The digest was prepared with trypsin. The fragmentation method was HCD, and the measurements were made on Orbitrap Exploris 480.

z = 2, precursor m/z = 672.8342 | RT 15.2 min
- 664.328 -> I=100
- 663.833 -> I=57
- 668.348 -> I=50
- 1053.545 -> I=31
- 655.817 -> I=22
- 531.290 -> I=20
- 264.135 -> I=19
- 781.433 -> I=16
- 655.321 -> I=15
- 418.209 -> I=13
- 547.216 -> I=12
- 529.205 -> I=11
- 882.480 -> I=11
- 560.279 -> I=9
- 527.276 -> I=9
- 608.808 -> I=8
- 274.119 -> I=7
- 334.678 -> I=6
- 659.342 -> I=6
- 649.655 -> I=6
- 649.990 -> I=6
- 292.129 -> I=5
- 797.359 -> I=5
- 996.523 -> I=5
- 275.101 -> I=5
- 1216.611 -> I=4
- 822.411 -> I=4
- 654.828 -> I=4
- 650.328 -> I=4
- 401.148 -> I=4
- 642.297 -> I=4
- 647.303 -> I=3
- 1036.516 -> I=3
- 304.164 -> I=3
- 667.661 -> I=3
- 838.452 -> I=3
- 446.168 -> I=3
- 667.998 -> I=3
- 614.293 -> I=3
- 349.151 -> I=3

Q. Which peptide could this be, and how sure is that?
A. QYGNTIHLNER
Estimated confidence: 99%

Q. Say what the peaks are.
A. 264.135 -> a2, 274.119 -> b2-18, 275.101 -> b2-17, 292.129 -> b2, 304.164 -> y2, 334.678 -> y5^2, 349.151 -> b3, 418.209 -> y3, 446.168 -> b4-17, 527.276 -> y9^2, 531.290 -> y4, 547.216 -> b5-17, 608.808 -> y10^2, 663.833 -> precursor-18^2, 664.328 -> precursor-17^2, 668.348 -> y5, 781.433 -> y6, 797.359 -> b7-17, 882.480 -> y7, 996.523 -> y8, 1036.516 -> y9-17, 1053.545 -> y9, 1216.611 -> y10

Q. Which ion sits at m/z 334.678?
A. Peak at m/z 334.678, assigned y5^2: the last 5 residues (HLNER), charge 2+.

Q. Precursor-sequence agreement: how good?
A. A theoretical m/z of 672.8364 puts the error at -3.2 ppm.

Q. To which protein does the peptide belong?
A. Propionyl-CoA carboxylase, alpha subunit (pccA, Q1DDA2), residues 219 to 229.

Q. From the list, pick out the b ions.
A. b2 and b3.